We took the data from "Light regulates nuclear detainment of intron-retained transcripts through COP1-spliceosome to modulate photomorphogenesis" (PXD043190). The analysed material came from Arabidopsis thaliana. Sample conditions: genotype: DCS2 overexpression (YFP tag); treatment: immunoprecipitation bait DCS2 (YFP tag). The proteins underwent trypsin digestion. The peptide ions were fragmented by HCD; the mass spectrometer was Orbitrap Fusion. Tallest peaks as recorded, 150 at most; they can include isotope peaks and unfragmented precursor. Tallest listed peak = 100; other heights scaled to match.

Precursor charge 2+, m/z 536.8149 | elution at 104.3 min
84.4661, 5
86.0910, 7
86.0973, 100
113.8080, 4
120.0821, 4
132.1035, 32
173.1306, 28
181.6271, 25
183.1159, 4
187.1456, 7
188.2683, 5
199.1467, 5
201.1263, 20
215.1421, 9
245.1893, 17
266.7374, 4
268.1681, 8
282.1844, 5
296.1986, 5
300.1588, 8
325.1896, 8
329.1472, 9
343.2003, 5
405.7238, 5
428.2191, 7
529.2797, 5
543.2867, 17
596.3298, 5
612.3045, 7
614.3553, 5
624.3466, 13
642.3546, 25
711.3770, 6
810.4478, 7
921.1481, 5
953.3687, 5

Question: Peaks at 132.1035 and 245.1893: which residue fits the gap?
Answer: Gap 113.0858: leucine or isoleucine (L/I), residue mass 113.0841.

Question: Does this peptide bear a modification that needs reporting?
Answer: No, nothing to report.

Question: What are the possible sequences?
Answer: LTQAEVVSLL, probability 0.99

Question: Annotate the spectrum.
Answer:
86.0973 → imm(L/I)
132.1035 → y1
173.1306 → SL-CO internal
183.1159 → SL-H2O internal
187.1456 → a2
199.1467 → VV internal
201.1263 → SL internal
215.1421 → b2
245.1893 → y2
300.1588 → AEV internal
325.1896 → b3-H2O
329.1472 → QAE internal
343.2003 → b3
428.2191 → QAEV internal
543.2867 → b5
614.3553 → a6
624.3466 → b6-H2O
642.3546 → b6
810.4478 → b8-H2O

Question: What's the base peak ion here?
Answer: The peak at m/z 86.0973 is the ion imm(L/I), which here means the immonium ion of leucine or isoleucine.

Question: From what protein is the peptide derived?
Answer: Fasciclin-like arabinogalactan protein 10 (FLA10, Q9LZX4), residues 245 to 254; the same sequence is also encoded elsewhere (other genes: 5).

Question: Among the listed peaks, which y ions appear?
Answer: y1 and y2.

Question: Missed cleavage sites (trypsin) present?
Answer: Count: 0.